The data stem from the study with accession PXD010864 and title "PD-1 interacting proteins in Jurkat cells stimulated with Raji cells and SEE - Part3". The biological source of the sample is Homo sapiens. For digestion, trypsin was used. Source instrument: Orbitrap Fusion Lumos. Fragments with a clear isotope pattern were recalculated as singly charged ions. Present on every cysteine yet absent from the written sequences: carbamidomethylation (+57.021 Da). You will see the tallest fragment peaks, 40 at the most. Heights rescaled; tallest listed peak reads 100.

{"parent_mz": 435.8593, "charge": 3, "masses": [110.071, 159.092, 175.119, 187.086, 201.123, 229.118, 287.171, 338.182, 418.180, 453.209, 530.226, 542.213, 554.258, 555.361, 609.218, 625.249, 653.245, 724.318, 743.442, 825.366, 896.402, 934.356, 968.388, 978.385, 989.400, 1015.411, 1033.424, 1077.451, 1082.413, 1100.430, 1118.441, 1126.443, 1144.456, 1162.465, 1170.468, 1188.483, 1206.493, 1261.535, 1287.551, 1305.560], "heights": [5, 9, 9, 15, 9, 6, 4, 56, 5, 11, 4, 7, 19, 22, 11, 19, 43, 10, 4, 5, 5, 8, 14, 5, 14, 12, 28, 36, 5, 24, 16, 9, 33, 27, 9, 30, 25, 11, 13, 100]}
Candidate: VEVGTEVTDYR with a calcium ion in place of two protons (+37.947 Da); the site is not settled [probable, 90%]
Protein: Acetyl-CoA carboxylase 1 (ACACA, Q13085) | Protein positions: 1410-1420 | Taxon: Homo sapiens
Fragment assignments: [(175.119, "y1"), (338.182, "y2"), (453.209, "y3"), (554.258, "y4"), (978.385, "y8"), (1077.451, "y9"), (1206.493, "y10"), (229.118, "b2"), (653.245, "b6"), (968.388, "b9"), (530.226, "y9-18^2"), (1188.483, "y10-18"), (201.123, "a2"), (625.249, "a6"), (1305.560, "prec")]